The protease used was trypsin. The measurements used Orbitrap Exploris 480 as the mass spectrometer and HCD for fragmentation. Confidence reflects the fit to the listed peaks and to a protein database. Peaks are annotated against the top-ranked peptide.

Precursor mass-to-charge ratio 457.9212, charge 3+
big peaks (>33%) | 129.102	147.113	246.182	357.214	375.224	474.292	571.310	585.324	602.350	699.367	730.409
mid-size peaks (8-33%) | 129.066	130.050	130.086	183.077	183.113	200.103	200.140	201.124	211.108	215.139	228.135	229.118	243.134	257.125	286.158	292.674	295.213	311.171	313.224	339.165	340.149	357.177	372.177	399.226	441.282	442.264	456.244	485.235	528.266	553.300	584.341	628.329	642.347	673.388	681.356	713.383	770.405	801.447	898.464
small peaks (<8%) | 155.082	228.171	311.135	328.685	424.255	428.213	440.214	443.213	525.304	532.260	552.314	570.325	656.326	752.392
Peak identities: y1-H2O+ 129.102 | y4+ 474.292 | y5-NH3+ 585.324 | y2+ 246.182 | y1+ 147.113 | y7+ 730.409 | y5+ 602.350 | b7+ 699.367 | b5+ 571.310 | y3+ 375.224 | y3-H2O+ 357.214 | VE internal 229.118 | b2+ 200.140 | AG internal 129.066 | y6+ 673.388 | y1-NH3+ 130.086 | y5-H2O++ 292.674 | b2-NH3+ 183.113 | y5-H2O+ 584.341 | b4+ 442.264 | QVE internal 357.177 | LE internal 243.134 | b7-H2O+ 681.356 | y7-NH3+ 713.383 | AQ internal 200.103 | LEE internal 372.177 | GAQ internal 257.125 | b5-H2O+ 553.300 | b8+ 770.405 | b6+ 642.347 | y8+ 801.447 | QVE-H2O internal 339.165 | LE-CO internal 215.139 | QVEV internal 456.244 | b3-H2O+ 295.213 | VE-CO internal 201.124 | QV internal 228.135 | b5++ 286.158 | b3+ 313.224 | b9+ 898.464 | VE-H2O internal 211.108 | y2-H2O+ 228.171 | AQVE internal 428.213 | y6-NH3++ 328.685 | b4-H2O+ 424.255 | b8-H2O+ 752.392 | LEEA internal 443.213
Candidates, best first:
1. AKLEEAGAQVEVK (confident)
Modified residues: none
Chemical formula: C59H102N16O21
Error: +0.9 ppm
Matched intensity: 89%
Residues whose order the peaks leave open: A1-K2